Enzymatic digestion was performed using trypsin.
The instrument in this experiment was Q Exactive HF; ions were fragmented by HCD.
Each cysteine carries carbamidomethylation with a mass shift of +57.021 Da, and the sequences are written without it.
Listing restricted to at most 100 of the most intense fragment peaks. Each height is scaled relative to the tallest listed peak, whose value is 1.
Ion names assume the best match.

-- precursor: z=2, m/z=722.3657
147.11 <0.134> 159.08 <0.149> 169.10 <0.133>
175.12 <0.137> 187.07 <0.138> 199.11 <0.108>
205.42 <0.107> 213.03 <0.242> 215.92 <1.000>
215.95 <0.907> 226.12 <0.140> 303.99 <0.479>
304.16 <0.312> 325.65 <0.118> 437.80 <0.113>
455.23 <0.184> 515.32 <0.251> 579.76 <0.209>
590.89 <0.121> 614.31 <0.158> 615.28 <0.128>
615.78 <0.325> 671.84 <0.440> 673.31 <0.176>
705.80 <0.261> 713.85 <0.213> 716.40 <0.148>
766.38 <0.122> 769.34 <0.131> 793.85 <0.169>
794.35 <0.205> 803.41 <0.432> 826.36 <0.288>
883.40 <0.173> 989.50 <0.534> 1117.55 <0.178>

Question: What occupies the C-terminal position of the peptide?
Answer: K (lysine).

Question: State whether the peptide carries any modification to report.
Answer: No, none.

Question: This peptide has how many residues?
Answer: Number of residues: 13.

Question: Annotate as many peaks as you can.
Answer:
- 147.11: y1
- 515.32: y5
- 716.40: y7
- 803.41: y8
- 989.50: y9
- 1117.55: y10
- 671.84: y12++
- 199.11: b2
- 455.23: b4
- 614.31: y11-H2O++
- 713.85: precursor-NH3++

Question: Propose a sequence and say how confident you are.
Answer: TPQQWSSNPSLAK - 99%

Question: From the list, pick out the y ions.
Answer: y1, y5, y7, y8, y9, y10 and y12.

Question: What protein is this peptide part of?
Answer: BolA-like protein 1 (bola1, A0A8M1N196), residues 112 to 124.

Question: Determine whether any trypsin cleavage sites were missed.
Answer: No missed sites.